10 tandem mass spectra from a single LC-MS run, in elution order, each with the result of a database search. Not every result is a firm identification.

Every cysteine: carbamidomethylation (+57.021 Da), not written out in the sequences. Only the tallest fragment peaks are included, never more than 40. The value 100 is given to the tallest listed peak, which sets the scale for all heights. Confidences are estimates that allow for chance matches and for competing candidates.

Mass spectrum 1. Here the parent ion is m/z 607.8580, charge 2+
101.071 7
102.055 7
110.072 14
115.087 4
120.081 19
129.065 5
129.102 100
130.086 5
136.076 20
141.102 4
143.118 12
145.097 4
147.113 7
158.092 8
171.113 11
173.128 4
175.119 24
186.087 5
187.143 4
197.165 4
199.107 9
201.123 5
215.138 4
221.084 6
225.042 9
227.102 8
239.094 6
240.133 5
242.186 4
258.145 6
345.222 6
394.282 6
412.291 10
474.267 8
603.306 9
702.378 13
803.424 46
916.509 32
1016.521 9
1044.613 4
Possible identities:
1. GLKLTVEEAVR - confident, 99%
PTMs: none | Error: -1.3 ppm | Source protein: Plectin (PLEC, Q15149)
Peak labels: 102.055 is imm(E), 143.118 is a2, 158.092 is y1-NH3, 171.113 is b2, 175.119 is y1, 345.222 is y3, 394.282 is b4-H2O, 412.291 is b4, 474.267 is y4, 603.306 is y5, 702.378 is y6, 803.424 is y7, 916.509 is y8, 1044.613 is y9

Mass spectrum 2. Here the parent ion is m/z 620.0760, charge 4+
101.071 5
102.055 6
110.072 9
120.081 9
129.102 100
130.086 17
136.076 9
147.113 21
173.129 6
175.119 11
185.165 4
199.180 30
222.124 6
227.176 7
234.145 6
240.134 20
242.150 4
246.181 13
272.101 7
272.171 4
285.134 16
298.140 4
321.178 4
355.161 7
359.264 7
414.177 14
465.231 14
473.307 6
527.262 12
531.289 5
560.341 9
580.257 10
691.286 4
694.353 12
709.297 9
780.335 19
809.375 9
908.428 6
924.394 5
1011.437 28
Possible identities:
1. EKDTVKKLQEQLEKAEDGSSSK - fairly confident, 90%
PTMs: none | Error: +3.7 ppm | Source protein: Ribosome-binding protein 1 (RRBP1, Q9P2E9)
Peak labels: 101.071 is imm(Q), 102.055 is a1, 129.102 is y1-H2O, 130.086 is y1-NH3, 147.113 is y1, 234.145 is y2, 240.134 is b2-H2O, 321.178 is y3, 355.161 is b3-H2O, 465.231 is y5, 580.257 is y6, 691.286 is y7-H2O, 709.297 is y7, 780.335 is y8, 908.428 is y9

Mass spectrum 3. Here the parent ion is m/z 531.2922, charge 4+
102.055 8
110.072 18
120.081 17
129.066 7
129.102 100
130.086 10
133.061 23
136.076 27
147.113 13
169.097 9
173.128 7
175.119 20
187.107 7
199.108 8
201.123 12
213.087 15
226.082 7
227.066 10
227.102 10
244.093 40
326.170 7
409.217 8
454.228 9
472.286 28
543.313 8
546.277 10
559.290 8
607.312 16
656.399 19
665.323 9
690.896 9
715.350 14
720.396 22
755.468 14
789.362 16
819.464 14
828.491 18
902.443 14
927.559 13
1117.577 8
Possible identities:
1. KVPPELNNISKLNEHFSR - fairly confident, 90%
PTMs: none | Error: +3.1 ppm | Source protein: RNA-binding protein 26 (RBM26, Q5T8P6)
Peak labels: 102.055 is imm(E), 110.072 is imm(H), 120.081 is imm(F), 175.119 is y1, 409.217 is y3, 454.228 is internal PELN, 546.277 is y4, 559.290 is y9^2, 607.312 is y10-NH3^2, 665.323 is internal PPELNN, 789.362 is y6, 902.443 is y7, 1117.577 is y9

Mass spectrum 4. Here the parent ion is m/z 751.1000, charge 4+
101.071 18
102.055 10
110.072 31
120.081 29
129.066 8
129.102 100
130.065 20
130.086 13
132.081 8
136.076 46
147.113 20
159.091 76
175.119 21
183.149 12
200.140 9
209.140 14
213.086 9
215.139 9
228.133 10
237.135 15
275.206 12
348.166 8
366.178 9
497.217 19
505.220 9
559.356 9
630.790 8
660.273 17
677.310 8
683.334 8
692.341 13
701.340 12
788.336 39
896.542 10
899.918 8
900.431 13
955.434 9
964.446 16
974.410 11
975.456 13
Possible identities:
1. HVEMYQWVETEESREYTEDGQVKK isolated at M+1 - fairly confident, 90%
PTMs: none | Source protein: Transmembrane protein 43 (TMEM43, Q9BTV4)
Peak labels: 101.071 is imm(Q), 102.055 is imm(E), 110.072 is imm(H), 129.102 is y1-H2O, 130.086 is y1-NH3, 136.076 is imm(Y), 147.113 is y1, 159.091 is imm(W), 200.140 is internal QV-CO, 209.140 is a2, 228.133 is internal QV, 237.135 is b2, 275.206 is y2, 348.166 is b3-H2O, 366.178 is b3, 497.217 is b4, 559.356 is y5, 660.273 is b5, 788.336 is b6, 899.918 is y15^2, 955.434 is y16-H2O^2, 964.446 is y16^2, 974.410 is b7

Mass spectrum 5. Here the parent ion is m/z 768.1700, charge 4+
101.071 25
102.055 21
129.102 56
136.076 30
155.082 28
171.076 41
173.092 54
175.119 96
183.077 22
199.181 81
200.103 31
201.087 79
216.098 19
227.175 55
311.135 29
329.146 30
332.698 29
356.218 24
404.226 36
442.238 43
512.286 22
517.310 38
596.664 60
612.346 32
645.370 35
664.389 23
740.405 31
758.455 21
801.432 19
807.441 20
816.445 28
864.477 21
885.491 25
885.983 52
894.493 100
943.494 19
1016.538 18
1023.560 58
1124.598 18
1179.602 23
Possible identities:
1. LLEAQ[Deamidated]IATGGVIDPVHSHRVPVDVAYRR - tentative, 50%
2. LLEAQIATGGVIDPVHSHRVPVDVAYRR isolated at M+1 - doubtful, 10%
The extra dalton could be deamidation or an isotope peak.
Peak labels (first sequence): 102.055 is imm(E), 136.076 is imm(Y), 155.082 is internal AT-H2O, 173.092 is internal AT, 175.119 is y1, 183.077 is internal EA-H2O, 199.181 is a2, 201.087 is internal EA, 216.098 is internal TGG, 227.175 is b2, 332.698 is y5^2, 356.218 is b3, 596.664 is y15^3, 664.389 is y5, 885.491 is y15-H2O^2, 885.983 is y15-NH3^2, 894.493 is y15^2, 943.494 is y16-NH3^2

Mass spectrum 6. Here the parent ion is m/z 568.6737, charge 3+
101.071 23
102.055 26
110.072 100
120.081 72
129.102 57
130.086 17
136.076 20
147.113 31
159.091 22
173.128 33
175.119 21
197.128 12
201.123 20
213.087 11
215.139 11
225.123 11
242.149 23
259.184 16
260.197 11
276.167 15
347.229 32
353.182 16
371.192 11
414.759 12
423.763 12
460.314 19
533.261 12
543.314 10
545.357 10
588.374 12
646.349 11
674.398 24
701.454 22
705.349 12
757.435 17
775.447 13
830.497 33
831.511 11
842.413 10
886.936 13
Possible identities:
1. RKFLETVELQISLK - confident, 99%
PTMs: none | Error: +0.7 ppm | Source protein: Large ribosomal subunit protein uL1 (RPL10A, P62906)
Peak labels: 101.071 is imm(Q), 102.055 is imm(E), 120.081 is imm(F), 129.102 is y1-H2O, 130.086 is y1-NH3, 147.113 is y1, 260.197 is y2, 347.229 is y3, 353.182 is internal ELQ-H2O, 371.192 is internal ELQ, 460.314 is y4, 545.357 is b4, 588.374 is y5, 674.398 is b5, 701.454 is y6, 757.435 is b6-H2O, 775.447 is b6, 830.497 is y7

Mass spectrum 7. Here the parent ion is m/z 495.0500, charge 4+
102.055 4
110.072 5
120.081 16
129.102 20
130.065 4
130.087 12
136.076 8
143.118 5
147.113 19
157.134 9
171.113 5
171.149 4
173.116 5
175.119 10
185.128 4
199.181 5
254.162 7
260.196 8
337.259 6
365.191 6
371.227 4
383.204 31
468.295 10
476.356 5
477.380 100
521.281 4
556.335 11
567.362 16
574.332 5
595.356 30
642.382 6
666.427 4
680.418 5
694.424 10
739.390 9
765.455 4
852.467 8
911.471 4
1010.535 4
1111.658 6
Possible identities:
1. RPEIVVATPGRLWELIK - fairly confident, 90%
PTMs: none | Error: +7.0 ppm | Source protein: ATP-dependent RNA helicase DDX24 (DDX24, Q9GZR7)
Peak labels: 102.055 is imm(E), 129.102 is y1-H2O, 130.087 is y1-NH3, 147.113 is y1, 254.162 is b2, 260.196 is y2, 365.191 is b3-H2O, 371.227 is y9^3, 383.204 is b3, 556.335 is y9^2, 567.362 is a5, 595.356 is b5, 642.382 is y11^2, 666.427 is a6, 694.424 is b6, 739.390 is internal PGRLWE, 765.455 is b7, 1111.658 is y9

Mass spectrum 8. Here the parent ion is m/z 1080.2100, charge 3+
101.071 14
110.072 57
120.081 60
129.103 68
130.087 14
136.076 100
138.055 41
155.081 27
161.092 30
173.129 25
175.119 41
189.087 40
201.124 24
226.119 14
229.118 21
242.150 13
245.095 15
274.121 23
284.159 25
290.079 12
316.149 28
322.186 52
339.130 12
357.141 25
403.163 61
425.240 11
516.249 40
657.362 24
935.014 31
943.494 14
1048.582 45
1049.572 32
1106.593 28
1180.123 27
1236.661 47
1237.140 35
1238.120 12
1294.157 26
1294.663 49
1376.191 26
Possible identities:
1. TSIDAYDNFDN[Deamidated]ISLAQRLEKHELIEFR - tentative, 40%
2. TSIDAYDN[Deamidated]FDNISLAQRLEKHELIEFR - doubtful, 30%
3. TSIDAYDNFDNISLAQRLEKHELIEFR isolated at M+1 - doubtful, 15%
Source protein: Clathrin heavy chain 1 (CLTC, Q00610)
Peak labels (first sequence): 101.071 is imm(Q), 110.072 is imm(H), 120.081 is imm(F), 136.076 is imm(Y), 161.092 is a2, 173.129 is internal SI-CO, 175.119 is y1, 189.087 is b2, 201.124 is internal SI, 226.119 is y3^2, 229.118 is internal ID, 284.159 is b3-H2O, 316.149 is internal SID, 322.186 is y2, 657.362 is y10^2, 935.014 is y15^2, 943.494 is y7, 1106.593 is y18^2, 1180.123 is y19^2, 1237.140 is y20^2, 1294.663 is y21^2, 1376.191 is y22^2

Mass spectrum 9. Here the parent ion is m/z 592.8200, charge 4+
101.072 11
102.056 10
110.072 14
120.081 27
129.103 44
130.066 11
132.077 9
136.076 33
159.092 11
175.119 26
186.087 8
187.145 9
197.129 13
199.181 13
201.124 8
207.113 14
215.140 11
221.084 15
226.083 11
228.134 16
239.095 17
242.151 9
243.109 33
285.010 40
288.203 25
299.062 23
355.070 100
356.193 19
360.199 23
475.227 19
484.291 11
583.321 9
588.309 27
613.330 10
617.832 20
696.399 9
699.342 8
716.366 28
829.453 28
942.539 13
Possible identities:
1. NQILNLTTDNANILLQIDNAR isolated at M+1 - tentative, 55%
2. NQILNLTTDN[Deamidated]ANILLQIDNAR - doubtful, 20%
3. NQILNLTTDNAN[Deamidated]ILLQIDNAR - doubtful, 15%
Source protein: Keratin, type I cytoskeletal 10 (KRT10, P13645)
Peak labels (first sequence): 101.072 is imm(Q), 175.119 is y1, 226.083 is b2-NH3, 243.109 is b2, 356.193 is b3, 360.199 is y3, 475.227 is y4, 583.321 is b5, 588.309 is y5, 696.399 is b6, 699.342 is y6-NH3, 716.366 is y6, 829.453 is y7, 942.539 is y8

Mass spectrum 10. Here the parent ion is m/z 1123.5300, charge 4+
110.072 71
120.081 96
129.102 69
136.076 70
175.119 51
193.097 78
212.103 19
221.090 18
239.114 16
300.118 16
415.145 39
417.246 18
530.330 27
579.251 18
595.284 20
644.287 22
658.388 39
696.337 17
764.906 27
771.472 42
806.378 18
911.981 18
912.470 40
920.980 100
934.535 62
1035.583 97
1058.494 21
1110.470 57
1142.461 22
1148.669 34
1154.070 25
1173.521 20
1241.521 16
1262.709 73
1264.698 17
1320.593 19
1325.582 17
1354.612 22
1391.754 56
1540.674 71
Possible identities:
1. GYFDEEMNRVLADPSDDTKGFFDPNTHENLTYLQLLER isolated at M+1 - fairly confident, 90%
PTMs: none | Source protein: Plectin (PLEC, Q15149)
Peak labels: 110.072 is imm(H), 120.081 is imm(F), 136.076 is imm(Y), 175.119 is y1, 193.097 is a2, 212.103 is internal PN, 221.090 is b2, 239.114 is internal TH, 300.118 is internal DPS, 415.145 is internal DPSD, 417.246 is y3, 530.330 is y4, 579.251 is internal PNTHE, 644.287 is internal PSDDTK, 658.388 is y5, 764.906 is y12^2, 771.472 is y6, 911.981 is y15-H2O^2, 912.470 is y15-NH3^2, 920.980 is y15^2, 934.535 is y7, 1035.583 is y8, 1142.461 is b9, 1148.669 is y9, 1154.070 is y19^2, 1241.521 is b10, 1262.709 is y10, 1325.582 is b23^2, 1354.612 is b11, 1391.754 is y11, 1540.674 is b13

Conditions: The biological source of the sample is Homo sapiens. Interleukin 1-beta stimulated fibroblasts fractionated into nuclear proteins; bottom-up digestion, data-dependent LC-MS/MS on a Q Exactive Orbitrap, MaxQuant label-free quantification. Experimental condition: material: fibroblast cells; treatment: interleukin 1-beta; extract: nuclear protein fraction; method: data-dependent LC-MS/MS, Q Exactive, label-free. Proteins were digested with trypsin. How were the ions fragmented? By HCD.